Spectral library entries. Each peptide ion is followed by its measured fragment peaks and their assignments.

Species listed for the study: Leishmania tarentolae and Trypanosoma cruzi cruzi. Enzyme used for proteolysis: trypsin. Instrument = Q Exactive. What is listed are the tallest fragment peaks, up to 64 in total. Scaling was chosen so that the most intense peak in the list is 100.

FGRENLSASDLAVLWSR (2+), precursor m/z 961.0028
136.075,"8";
159.091,"18" [imm(W)];
169.097,"5";
175.118,"39" [y1];
185.164,"8";
198.675,"6";
210.024,"44";
221.698,"7";
245.124,"6" [y2-NH3];
262.150,"8" [y2];
354.415,"5";
361.197,"9" [b3];
386.775,"6";
391.773,"5";
431.205,"15" [y3-NH3];
448.227,"8" [y3];
460.505,"6";
473.217,"7" [b4-NH3];
490.238,"7" [b4];
539.246,"9" [b10(2+)];
561.314,"17" [y4];
595.795,"11" [b11(2+)];
622.802,"7" [b12-NH3(2+)];
631.314,"16" [b12(2+)];
672.336,"6" [b13-NH3(2+)];
680.850,"10" [b13(2+)];
731.420,"12" [y6];
844.500,"100" [y7];
850.412,"6";
858.951,"11" [y15(2+)];
873.483,"8";
883.436,"7";
915.452,"9";
936.948,"8";
939.990,"16";
943.483,"13";
945.466,"8";
945.977,"18";
951.455,"8";
951.989,"86" [prec-H2O(2+)];
952.475,"30" [prec-NH3(2+)];
1005.507,"7";
1046.564,"17" [y9];
1077.494,"92" [b10];
1117.598,"13" [y10];
1204.634,"36" [y11];
1261.621,"14" [b12];
1317.723,"13" [y12];
1332.700,"8";
1360.689,"20" [b13];
1431.771,"13" [y13];
1443.988,"7";
1473.765,"17" [b14];
1560.793,"21" [y14];
1659.840,"8" [b15];
1746.872,"17" [b16]
Posterior probability: 0.99

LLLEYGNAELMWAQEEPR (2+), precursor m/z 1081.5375
161.502,"6";
169.029,"6";
175.117,"6" [y1];
178.053,"10";
199.180,"29" [a2];
210.025,"100";
211.009,"13";
212.020,"6";
227.174,"65" [b2];
229.164,"7";
243.133,"15" [int(LE)];
272.171,"55" [y2];
317.224,"6";
322.187,"7";
340.260,"27" [b3];
356.216,"15" [int(LLE)];
401.214,"19" [y3];
406.197,"9" [int(LEY)];
464.328,"8";
469.304,"10" [b4];
517.206,"7";
591.395,"8";
648.278,"8";
658.313,"16" [y5];
729.347,"40" [y6];
760.326,"8";
786.415,"7" [b7-NH3];
915.431,"44" [y7];
986.489,"8" [b9-NH3];
1046.476,"37" [y8];
1159.553,"46" [y9];
1288.597,"33" [y10];
1359.641,"22" [y11];
1473.670,"22" [y12];
1476.429,"8";
1530.698,"69" [y13];
1693.770,"46" [y14];
1694.751,"32";
1804.828,"11" [y15-H2O];
1822.794,"14" [y15];
1935.856,"10" [y16]
Posterior probability: 0.99

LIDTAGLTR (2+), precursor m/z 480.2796
68.347,"18";
68.357,"7";
72.082,"5";
86.097,"100" [imm(L/I)];
97.513,"10";
120.081,"5";
175.119,"11" [y1];
190.561,"5";
193.679,"6";
199.181,"60" [a2];
210.026,"16";
212.022,"6";
227.175,"7" [b2];
259.142,"6" [y2-NH3];
387.267,"4";
446.269,"14" [y4];
517.303,"10" [y5];
618.355,"20" [y6];
733.384,"64" [y7];
846.468,"6" [y8]
Posterior probability: 0.99

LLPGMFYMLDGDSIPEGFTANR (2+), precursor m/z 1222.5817
201.831,"5";
210.024,"19";
252.051,"5";
286.121,"18" [int(PGM)];
303.942,"6";
329.304,"5";
405.194,"16";
433.190,"11" [int(PGMF)];
442.181,"6" [int(MFY)];
461.246,"6" [y4];
496.068,"5";
568.255,"14";
596.252,"15" [int(PGMFY)];
665.338,"14" [y6];
700.090,"6";
727.292,"15" [int(PGMFYM)];
840.382,"11";
891.432,"100" [y8];
955.404,"13";
1091.541,"37" [y10];
1109.502,"23" [y20(2+)];
1206.580,"10" [y11];
1220.840,"8";
1263.598,"38" [y12];
1309.558,"11";
1378.630,"31" [y13];
1491.702,"36" [y14];
1622.743,"29" [y15];
1785.812,"25" [y16];
1932.901,"10" [y17];
2494.716,"7"
Posterior probability: 0.99